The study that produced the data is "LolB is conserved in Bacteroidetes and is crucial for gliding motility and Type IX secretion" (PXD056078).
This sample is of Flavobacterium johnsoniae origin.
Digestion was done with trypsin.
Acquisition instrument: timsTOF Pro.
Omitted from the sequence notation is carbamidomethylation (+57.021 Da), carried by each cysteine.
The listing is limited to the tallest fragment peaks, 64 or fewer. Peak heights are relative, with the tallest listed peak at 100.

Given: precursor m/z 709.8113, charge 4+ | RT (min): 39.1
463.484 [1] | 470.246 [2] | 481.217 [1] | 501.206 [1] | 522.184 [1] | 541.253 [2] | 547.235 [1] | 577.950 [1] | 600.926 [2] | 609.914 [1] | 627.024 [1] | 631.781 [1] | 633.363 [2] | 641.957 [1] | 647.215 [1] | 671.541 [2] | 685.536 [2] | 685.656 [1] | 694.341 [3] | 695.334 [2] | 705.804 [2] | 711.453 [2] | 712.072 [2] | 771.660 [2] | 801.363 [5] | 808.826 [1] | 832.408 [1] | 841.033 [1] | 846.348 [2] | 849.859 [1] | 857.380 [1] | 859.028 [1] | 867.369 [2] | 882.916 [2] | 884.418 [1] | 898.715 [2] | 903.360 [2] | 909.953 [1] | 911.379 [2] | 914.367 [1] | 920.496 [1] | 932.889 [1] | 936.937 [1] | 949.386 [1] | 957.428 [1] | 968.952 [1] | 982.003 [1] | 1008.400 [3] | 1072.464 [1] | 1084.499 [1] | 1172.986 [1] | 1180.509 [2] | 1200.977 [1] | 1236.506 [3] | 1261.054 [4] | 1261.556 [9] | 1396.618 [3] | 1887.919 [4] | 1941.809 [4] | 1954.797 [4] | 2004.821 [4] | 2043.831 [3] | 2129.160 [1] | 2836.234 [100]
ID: VTDPGATDVNLDGFSSVYEHPEYSAK with a calcium ion in place of two protons (+37.947 Da); the site is not settled - uncertain
Precursor neutral mass: 2835.216 Da
Peak assignments: b6 at 541.253; y6 at 694.341; y23 3+ at 841.033; y15-NH3 2+ at 849.859; b10 at 1008.400; b12 at 1236.506; y23 2+ at 1261.054; y23 2+ M+1 at 1261.556; y12 at 1396.618; precursor at 2836.234